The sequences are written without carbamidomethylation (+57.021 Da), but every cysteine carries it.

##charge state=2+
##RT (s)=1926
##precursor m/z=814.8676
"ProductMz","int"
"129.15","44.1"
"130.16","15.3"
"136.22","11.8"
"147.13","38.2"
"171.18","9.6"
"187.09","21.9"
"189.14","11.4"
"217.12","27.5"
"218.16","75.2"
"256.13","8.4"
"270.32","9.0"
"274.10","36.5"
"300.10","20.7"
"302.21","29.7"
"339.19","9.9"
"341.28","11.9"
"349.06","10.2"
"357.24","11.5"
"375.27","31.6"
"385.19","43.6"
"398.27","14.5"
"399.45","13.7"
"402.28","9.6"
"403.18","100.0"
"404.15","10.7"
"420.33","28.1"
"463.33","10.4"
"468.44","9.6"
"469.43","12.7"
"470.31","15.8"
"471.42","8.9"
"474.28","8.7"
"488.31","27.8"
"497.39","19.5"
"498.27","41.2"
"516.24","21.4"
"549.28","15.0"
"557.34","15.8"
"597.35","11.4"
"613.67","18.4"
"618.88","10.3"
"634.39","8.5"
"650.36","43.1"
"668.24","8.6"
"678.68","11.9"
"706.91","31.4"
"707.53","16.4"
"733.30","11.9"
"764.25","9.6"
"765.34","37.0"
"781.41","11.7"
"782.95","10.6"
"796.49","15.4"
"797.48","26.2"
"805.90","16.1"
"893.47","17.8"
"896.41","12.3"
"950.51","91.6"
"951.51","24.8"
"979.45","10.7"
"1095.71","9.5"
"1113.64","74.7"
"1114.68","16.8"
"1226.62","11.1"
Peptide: TDGEIYGKDTESDAK (confidence 99%)
PTMs: none | Formula: C67H105N17O30 | Monoisotopic mass: 1627.7213 Da | Precursor mass error: -0.4 ppm | Backbone bonds with an ion: 12 of 14 | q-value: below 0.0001 | Taxon: Salmonella phage | Observed mass: 1627.721 Da | Residues the ladder does not order: T1-D2, S12-D13
Peaks accounted for: 147.13 = y1 | 218.16 = y2 | 420.33 = y4 | 549.28 = y5 | 650.36 = y6 | 765.34 = y7 | 893.47 = y8 | 950.51 = y9 | 1113.64 = y10 | 557.34 = y10++ | 1226.62 = y11 | 706.91 = y13++ | 217.12 = b2 | 274.10 = b3 | 403.18 = b4 | 516.24 = b5 | 979.45 = b9 | 129.15 = y1-H2O | 256.13 = b3-H2O | 385.19 = b4-H2O | 498.27 = b5-H2O | 189.14 = a2 | 488.31 = a5 | 805.90 = precursor-H2O++ | 136.22 = immonium Y | 404.15 = b4 isotope | 951.51 = y9 isotope | 1114.68 = y10 isotope

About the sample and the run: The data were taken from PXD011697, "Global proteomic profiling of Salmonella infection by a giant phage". Organism: Salmonella phage SPN3US. Sample conditions: material: cells; medium: M9CA medium with glucose. Enzyme: trypsin. The instrument in this experiment was Orbitrap Fusion Lumos. Fragment m/z values are accurate only to about 0.5.